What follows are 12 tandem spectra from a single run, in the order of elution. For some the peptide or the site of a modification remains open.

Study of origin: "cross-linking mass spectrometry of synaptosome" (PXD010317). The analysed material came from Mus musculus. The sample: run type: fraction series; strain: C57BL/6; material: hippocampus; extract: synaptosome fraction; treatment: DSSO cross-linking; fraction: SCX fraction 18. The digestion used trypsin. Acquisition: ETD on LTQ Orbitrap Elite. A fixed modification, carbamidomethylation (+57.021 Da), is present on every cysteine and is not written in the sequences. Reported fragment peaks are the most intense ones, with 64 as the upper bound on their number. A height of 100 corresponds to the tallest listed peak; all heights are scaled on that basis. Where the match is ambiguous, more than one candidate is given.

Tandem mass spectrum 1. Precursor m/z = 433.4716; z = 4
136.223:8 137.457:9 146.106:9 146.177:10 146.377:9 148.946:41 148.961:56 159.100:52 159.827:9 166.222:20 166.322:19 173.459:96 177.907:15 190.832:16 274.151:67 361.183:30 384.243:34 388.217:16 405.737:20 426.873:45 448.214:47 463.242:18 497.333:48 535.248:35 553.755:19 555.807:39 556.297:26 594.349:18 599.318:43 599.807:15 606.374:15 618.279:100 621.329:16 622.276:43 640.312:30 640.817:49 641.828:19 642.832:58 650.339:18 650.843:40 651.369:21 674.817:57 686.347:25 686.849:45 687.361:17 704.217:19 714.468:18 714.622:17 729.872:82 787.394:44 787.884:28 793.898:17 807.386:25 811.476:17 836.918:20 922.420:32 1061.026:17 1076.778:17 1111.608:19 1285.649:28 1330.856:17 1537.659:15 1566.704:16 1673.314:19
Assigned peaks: 159.100: z1, 274.151: c2, 361.183: c3, 384.243: z3, 405.737: z7++, 448.214: c4, 463.242: z8++, 497.333: z4, 535.248: c5, 553.755: c11++, 555.807: z10++, 599.318: z11++, 618.279: c12++, 622.276: c6, 642.832: z12++, 674.817: c13++, 686.347: z13++, 729.872: z14++, 787.394: c15++, 793.898: z15++, 807.386: c8, 922.420: c9, 1111.608: z10+H
Sequence: QQSSSSKGDSPELKPR
Est. probability: 99%

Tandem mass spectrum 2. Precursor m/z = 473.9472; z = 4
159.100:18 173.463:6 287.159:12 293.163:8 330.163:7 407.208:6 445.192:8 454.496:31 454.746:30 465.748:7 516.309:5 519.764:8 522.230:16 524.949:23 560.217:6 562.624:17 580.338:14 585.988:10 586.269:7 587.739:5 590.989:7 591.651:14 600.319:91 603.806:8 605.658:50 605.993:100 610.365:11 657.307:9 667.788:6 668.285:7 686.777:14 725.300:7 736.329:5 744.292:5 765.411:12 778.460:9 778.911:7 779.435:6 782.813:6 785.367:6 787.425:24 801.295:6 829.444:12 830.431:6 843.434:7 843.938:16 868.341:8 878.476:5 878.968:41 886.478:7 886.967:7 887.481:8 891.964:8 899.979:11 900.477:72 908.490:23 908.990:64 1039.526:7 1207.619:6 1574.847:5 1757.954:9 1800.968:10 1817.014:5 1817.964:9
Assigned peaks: 159.100: z1, 293.163: c2, 330.163: z3, 407.208: c4, 445.192: z4, 522.230: c5, 560.217: z5, 667.788: c12++, 668.285: c12++ isotope, 686.777: z12++, 725.300: c13++, 736.329: c7, 744.292: z13++, 782.813: c14++, 868.341: c16++
Sequence: KM(ox)GGDDVMACVHDDNGR
Est. probability: 90%

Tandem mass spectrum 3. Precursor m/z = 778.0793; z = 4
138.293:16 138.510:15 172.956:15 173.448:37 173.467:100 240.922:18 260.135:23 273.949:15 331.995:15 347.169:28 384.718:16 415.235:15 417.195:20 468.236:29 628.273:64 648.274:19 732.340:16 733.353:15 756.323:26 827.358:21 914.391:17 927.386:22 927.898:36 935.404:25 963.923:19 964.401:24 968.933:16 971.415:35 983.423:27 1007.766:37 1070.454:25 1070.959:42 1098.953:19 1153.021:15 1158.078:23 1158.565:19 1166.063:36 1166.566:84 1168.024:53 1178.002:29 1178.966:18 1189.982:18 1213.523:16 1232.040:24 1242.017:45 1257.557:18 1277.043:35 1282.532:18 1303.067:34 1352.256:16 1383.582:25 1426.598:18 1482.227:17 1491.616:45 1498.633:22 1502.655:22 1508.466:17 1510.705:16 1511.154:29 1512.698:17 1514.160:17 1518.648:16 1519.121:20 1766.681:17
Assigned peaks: 260.135: z2, 347.169: z3, 468.236: c3, 628.273: c4, 732.340: z6, 733.353: z6+H, 756.323: c5, 827.358: c6, 914.391: c7, 927.386: z16++, 971.415: c8, 1070.454: z19++, 1070.959: z19++ isotope, 1098.953: z20++, 1178.002: z22++, 1189.982: c21++, 1242.017: z23++, 1257.557: c11
Sequence: FRM(ox)CQASGTQGYPCEGTGEEVKPCSEK
Est. probability: 90%

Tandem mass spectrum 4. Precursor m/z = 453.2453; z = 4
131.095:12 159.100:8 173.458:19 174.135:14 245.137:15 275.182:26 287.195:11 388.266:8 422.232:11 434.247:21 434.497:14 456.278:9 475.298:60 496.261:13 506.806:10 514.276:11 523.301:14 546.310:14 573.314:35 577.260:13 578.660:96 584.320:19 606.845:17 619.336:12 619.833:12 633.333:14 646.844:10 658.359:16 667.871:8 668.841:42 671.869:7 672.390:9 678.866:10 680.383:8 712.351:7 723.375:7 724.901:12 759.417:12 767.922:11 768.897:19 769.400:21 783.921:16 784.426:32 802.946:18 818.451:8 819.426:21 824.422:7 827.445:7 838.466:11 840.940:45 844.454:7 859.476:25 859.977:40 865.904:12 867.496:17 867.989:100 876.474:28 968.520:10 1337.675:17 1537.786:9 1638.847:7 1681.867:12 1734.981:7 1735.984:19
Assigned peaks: 131.095: z1, 174.135: c1, 245.137: z2, 275.182: c2, 388.266: c3, 422.232: z8++, 475.298: c4, 496.261: z5, 514.276: z10++, 633.333: z6, 658.359: c12++, 668.841: z13++, 712.351: z14++, 768.897: z15++, 769.400: z15++ isotope, 783.921: c15++, 784.426: c7, 819.426: z16++, 840.940: c16++, 859.476: y8, 968.520: c9, 1337.675: z13+H, 1638.847: z16+H
Sequence: RTLSDPPSPLPHGPPNK
Est. probability: 99%

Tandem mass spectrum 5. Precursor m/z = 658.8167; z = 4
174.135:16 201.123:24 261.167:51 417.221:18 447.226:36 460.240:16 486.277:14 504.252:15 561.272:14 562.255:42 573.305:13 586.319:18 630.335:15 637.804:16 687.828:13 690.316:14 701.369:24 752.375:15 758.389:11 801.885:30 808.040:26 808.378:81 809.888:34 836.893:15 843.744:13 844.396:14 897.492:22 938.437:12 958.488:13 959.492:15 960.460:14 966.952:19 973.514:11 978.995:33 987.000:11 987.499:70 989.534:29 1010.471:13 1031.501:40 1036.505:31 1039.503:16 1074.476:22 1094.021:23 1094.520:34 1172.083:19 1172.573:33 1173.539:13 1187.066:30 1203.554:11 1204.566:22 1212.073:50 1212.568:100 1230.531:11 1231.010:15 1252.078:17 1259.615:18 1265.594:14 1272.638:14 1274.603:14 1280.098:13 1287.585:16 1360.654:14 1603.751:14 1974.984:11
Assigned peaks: 261.167: c2, 447.226: z3, 486.277: c4, 562.255: z4, 573.305: c5, 630.335: c6, 687.828: z12++, 701.369: c7, 758.389: c8, 801.885: z14++, 843.744: z23+++, 938.437: z16++, 966.952: z17++, 987.499: z8+H, 1031.501: c10, 1036.505: c20++, 1074.476: z20++, 1094.021: c21++, 1094.520: c21++ isotope, 1172.083: c22++, 1187.066: z22++, 1252.078: c23++, 1259.615: c12, 1274.603: z11+H, 1360.654: c13
Sequence: SRQPSGAGLCDITEGTVVPEDRCK
Est. probability: 99%

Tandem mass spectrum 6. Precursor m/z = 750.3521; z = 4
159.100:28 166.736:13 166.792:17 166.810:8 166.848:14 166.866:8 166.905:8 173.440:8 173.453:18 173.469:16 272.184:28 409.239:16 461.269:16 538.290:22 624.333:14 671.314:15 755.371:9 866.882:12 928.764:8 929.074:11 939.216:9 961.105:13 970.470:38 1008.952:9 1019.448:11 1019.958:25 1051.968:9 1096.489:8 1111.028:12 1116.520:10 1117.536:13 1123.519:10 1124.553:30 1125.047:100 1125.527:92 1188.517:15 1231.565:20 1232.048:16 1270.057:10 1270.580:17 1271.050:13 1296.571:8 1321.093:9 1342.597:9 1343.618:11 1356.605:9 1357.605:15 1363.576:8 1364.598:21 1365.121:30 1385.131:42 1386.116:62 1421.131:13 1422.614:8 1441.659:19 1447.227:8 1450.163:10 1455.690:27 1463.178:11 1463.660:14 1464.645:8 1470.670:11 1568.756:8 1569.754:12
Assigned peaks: 159.100: z1, 272.184: z2, 409.239: z3, 461.269: c5, 538.290: z4, 624.333: c6, 755.371: c7, 961.105: z27+++, 1051.968: z19++, 1188.517: z22++, 1231.565: c24++, 1270.057: z23++, 1364.598: c26++, 1421.131: c27++, 1568.756: c16, 1569.754: c16 isotope
Sequence: TIGATYMAASGLNTAQCQEGGHPQEHLR
Est. probability: 90%

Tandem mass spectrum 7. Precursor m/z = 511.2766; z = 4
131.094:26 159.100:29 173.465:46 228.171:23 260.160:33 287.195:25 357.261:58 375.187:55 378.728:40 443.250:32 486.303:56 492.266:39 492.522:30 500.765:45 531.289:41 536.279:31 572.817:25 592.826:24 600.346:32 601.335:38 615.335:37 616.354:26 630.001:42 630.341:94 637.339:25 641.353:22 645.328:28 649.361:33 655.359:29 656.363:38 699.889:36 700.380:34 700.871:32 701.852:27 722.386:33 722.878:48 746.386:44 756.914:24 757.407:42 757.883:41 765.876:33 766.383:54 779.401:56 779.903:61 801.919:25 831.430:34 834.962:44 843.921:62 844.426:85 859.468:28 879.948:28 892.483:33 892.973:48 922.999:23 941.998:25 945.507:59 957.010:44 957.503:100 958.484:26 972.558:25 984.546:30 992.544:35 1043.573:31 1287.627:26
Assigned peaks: 131.094: z1, 260.160: c2, 357.261: z3, 375.187: c3, 378.728: z6++, 443.250: z7++, 486.303: z4, 500.765: z8++, 531.289: c4, 536.279: z9++, 592.826: z10++, 600.346: z5, 645.328: c5, 649.361: z11++, 699.889: z12++, 722.386: c12++, 746.386: c6, 756.914: z13++, 779.401: c13++, 779.903: c13++ isotope, 834.962: z14++, 843.921: c14++, 844.426: c14++ isotope, 859.468: c7, 892.483: z15++, 957.010: c16++, 972.558: c8, 1043.573: c9
Sequence: LEDRNTLLADERNELLK
Est. probability: 99%

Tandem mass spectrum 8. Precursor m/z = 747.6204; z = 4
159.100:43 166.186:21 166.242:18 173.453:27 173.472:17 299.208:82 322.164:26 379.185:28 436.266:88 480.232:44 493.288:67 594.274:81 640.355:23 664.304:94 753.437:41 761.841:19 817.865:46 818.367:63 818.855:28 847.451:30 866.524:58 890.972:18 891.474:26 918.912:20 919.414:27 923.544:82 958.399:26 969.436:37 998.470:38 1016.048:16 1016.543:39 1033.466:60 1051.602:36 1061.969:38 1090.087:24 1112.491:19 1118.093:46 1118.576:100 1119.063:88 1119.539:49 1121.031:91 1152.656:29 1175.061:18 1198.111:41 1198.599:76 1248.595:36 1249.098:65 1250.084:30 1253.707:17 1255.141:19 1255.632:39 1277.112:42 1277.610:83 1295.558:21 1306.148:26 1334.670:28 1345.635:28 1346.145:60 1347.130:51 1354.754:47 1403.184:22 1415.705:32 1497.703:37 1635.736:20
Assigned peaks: 159.100: z1, 299.208: c3, 322.164: z2, 379.185: z3, 436.266: c4, 480.232: z4, 493.288: c5, 594.274: z5, 640.355: c6, 753.437: c7, 817.865: z15++, 818.367: z15++ isotope, 847.451: c17++, 866.524: c8, 890.972: c18++, 891.474: c18++ isotope, 918.912: z17++, 919.414: z17++ isotope, 923.544: c9, 958.399: z8, 969.436: z18++, 1016.048: c20++, 1016.543: c20++ isotope, 1033.466: z19++, 1051.602: c10, 1061.969: z20++, 1118.093: c22++, 1152.656: c11, 1175.061: z22++, 1198.111: c23++, 1248.595: z23++, 1249.098: z23++ isotope, 1253.707: c12, 1277.112: z24++, 1277.610: z24++ isotope, 1295.558: z11, 1345.635: z25++, 1346.145: z25++ isotope, 1354.754: c13, 1415.705: c27++, 1635.736: z15+H
Sequence: APLHGFILGQTTTQPGGSIHFGCNTGYR
Est. probability: 99%

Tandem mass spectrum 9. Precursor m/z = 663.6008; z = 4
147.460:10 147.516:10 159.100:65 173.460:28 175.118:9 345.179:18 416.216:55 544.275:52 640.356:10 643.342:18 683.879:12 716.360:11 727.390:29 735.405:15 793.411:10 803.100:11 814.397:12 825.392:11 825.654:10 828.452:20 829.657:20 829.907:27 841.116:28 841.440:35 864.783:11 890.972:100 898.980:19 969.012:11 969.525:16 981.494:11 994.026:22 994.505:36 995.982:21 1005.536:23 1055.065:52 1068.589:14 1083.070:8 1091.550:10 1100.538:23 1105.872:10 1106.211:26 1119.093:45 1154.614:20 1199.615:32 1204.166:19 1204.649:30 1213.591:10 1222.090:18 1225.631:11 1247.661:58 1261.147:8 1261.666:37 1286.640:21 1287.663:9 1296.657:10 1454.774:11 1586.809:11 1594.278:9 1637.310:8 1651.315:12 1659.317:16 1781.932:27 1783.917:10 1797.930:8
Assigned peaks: 159.100: z1, 175.118: y1, 345.179: z2, 416.216: z3, 544.275: z4, 640.356: z11++, 643.342: z5, 683.879: z12++, 716.360: c7, 727.390: z13++, 841.116: z23+++, 841.440: z15++, 890.972: z16++, 969.012: z17++, 1005.536: c19++, 1055.065: c20++, 1068.589: c10, 1083.070: z19++, 1119.093: c21++, 1154.614: c22++, 1199.615: c11, 1247.661: c23++, 1261.147: z23++, 1286.640: c12, 1586.809: c15
Sequence: NDAIGEVRVPMSSVNLGRPVQAWR
Est. probability: 99%

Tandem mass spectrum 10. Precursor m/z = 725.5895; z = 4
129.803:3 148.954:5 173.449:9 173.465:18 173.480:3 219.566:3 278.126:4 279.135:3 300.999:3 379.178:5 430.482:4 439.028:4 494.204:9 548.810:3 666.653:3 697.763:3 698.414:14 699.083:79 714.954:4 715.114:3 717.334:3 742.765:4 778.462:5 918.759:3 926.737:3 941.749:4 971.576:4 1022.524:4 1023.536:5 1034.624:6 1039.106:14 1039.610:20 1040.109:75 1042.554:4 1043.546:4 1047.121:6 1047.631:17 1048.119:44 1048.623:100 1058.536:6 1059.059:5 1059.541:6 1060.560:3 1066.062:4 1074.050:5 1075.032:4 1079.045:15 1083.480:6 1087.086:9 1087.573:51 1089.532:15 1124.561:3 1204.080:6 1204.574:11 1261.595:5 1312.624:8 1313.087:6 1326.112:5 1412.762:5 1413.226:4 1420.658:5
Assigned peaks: 278.126: z2, 379.178: z3, 494.204: z4, 1089.532: c9, 1204.080: c19++, 1204.574: c19++ isotope, 1261.595: c20++
Sequence: YAYLLESTMNEYIEQRKPCDTM(ox)K
Est. probability: 60%

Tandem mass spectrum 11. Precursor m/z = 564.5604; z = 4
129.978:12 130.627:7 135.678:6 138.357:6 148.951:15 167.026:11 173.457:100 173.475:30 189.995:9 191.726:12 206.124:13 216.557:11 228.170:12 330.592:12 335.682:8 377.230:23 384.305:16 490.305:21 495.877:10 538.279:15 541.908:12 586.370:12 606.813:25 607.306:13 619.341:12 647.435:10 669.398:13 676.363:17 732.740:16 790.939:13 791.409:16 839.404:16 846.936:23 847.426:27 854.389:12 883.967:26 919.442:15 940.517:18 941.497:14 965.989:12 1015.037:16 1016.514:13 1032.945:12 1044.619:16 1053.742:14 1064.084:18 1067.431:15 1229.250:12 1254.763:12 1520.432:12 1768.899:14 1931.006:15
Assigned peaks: 228.170: c2, 377.230: z3, 490.305: c4, 538.279: c9++, 606.813: c10++, 619.341: c5, 669.398: z11++, 676.363: c6, 790.939: z13++, 791.409: c7, 883.967: c15++, 919.442: c8, 940.517: c16++, 1015.037: z17++, 1044.619: z9, 1931.006: z16+H
Sequence: IPVYEGDQRHNIVDILFVK
Est. probability: 99%

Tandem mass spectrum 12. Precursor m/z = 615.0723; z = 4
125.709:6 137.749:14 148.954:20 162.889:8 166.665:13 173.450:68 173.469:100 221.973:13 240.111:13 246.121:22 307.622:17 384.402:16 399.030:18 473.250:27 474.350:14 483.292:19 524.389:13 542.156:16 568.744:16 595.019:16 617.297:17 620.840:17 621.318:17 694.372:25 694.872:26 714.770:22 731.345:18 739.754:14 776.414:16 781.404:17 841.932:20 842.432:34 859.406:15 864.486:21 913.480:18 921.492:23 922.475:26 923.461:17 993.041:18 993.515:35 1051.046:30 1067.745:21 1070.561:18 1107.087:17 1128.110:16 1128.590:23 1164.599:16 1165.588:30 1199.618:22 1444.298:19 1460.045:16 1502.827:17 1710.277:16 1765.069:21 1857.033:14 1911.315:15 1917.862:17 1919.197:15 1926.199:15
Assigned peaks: 246.121: z2, 473.250: z4, 617.297: z6, 620.840: c11++, 694.372: c12++, 694.872: c12++ isotope, 731.345: z7, 776.414: c7, 841.932: z15++, 842.432: z15++ isotope, 859.406: z8, 864.486: c15++, 913.480: c8, 921.492: c16++, 993.515: c18++, 1070.561: z19++, 1107.087: c20++, 1164.599: c21++
Sequence: SVDRTSLHIVDFLVQNSGNLDK
Est. probability: 99%